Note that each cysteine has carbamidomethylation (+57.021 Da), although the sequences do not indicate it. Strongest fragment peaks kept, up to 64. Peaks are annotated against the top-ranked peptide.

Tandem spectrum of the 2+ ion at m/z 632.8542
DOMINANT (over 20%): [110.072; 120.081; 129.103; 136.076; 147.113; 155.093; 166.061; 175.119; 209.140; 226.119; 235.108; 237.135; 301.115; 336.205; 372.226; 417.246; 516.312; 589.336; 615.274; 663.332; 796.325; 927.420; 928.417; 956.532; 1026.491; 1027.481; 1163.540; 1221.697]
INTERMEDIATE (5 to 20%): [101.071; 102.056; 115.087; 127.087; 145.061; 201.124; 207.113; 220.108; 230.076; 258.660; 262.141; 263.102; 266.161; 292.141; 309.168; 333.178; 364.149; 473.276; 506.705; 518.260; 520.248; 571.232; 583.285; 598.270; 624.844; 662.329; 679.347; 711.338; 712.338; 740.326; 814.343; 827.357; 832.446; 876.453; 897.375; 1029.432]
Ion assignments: immonium Q = 101.071 | immonium E = 102.056 | immonium H = 110.072 | y1-18 = 129.103 | y1 = 147.113 | b2-17 = 292.141 | b2 = 309.168 | y3 = 372.226 | y4 = 473.276 | b5-17 = 662.329 | b5 = 679.347 | b7-17 = 876.453 | y8 = 956.532
ID: HK(+43.01)LEQITPQK, 0.85; else other, 0.15
Modified residues: carbamylation on K2
Formula: C55H93N17O17
Calculated mass: 1263.6935 Da
Error: +0.2 ppm
Residues the ladder does not order: H1-K2, L3-Q5, P8-Q9

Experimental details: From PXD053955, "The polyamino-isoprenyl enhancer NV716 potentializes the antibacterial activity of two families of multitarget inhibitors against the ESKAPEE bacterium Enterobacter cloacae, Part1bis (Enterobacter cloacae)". The specimen is from Enterobacter cloacae. The study tests whether the membrane-permeabilizing enhancer NV716 lets oxadiazolone (OX) and cyclipostin/cyclophostin (CyC) inhibitors act on Enterobacter cloacae. It identifies their protein targets by click-chemistry activity-based protein profiling. Cultures were treated with alkyne probes iBPyneOX or CyC32yne plus NV716, or DMSO plus NV716 as the control. Biotin-clicked proteins were enriched on streptavidin and compared by label-free quantification. Recorded for this sample: strain: ATCC 23355; material: cell lysate; extract: streptavidin enrichment of click-labelled proteins. The protease used was trypsin. The instrument in this experiment was Q Exactive Plus. The software merged each recognised isotope cluster into one peak at charge 1.